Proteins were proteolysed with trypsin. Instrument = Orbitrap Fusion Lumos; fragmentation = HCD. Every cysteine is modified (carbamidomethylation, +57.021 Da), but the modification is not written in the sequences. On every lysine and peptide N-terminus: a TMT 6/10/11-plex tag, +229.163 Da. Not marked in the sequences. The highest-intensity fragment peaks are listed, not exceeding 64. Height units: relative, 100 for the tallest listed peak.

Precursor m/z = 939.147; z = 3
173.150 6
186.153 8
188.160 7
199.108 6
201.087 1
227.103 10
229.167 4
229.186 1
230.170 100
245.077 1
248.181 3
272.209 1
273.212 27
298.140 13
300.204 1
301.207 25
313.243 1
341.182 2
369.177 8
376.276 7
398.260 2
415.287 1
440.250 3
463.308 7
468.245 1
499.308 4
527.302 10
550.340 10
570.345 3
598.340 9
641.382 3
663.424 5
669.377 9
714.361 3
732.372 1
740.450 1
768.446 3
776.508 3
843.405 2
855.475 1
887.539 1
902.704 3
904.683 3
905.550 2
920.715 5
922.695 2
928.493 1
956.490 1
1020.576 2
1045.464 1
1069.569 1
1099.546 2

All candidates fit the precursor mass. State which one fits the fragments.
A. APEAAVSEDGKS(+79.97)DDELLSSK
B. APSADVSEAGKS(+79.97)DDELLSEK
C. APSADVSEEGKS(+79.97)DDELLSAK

The answer is A, APEAAVSEDGKS(+79.97)DDELLSSK. How many b and y ions match? 15 for A, 3 for B and 3 for C.

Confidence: near certain
Labelled peaks:
230.170: tag ion
273.212: a1
298.140: internal PEA
301.207: b1
369.177: internal PEAA
376.276: y1
398.260: b2
463.308: y2
468.245: internal PEAAV
499.308: a3
527.302: b3
550.340: y3
570.345: a4
598.340: b4
641.382: a5
663.424: y4
669.377: b5
740.450: a6
768.446: b6
776.508: y5
855.475: b7
887.539: y6-H2O
905.550: y6
1020.576: y7
1099.546: b9